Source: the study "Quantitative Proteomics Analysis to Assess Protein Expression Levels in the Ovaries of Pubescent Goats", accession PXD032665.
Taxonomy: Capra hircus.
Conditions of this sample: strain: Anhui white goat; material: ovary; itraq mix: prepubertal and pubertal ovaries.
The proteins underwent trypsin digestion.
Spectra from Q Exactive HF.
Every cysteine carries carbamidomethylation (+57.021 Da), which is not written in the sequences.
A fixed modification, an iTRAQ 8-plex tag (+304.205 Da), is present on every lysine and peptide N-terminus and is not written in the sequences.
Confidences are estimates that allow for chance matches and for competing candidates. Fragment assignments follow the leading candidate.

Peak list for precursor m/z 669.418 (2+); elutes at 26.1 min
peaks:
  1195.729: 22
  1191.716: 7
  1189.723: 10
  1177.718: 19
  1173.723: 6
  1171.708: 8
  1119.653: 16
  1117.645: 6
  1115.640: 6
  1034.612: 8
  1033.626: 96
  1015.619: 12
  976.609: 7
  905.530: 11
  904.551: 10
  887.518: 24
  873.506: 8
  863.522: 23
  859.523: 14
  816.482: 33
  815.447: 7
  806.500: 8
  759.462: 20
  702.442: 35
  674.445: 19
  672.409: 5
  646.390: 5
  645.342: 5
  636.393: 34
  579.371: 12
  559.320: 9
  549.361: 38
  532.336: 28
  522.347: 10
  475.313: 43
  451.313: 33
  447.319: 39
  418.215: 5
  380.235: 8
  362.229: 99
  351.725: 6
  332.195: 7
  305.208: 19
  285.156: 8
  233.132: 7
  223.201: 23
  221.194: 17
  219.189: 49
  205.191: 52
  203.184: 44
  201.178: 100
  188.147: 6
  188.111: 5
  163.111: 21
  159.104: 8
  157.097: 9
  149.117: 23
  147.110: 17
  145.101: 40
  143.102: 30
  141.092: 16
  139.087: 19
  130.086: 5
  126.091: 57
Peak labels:
y_1: 451.313
y_2: 579.371
y_3: 636.393
y_5: 863.522
y_6: 976.609
b_1: 362.229
b_2: 475.313
b_4: 702.442
b_5: 759.462
b_6: 887.518
a_2: 447.319
a_4: 674.445
a_6: 859.523
internal-LNG: 285.156
tag ion: 305.208
Assignment: GILNGQK - 90%
Matched intensity: 31%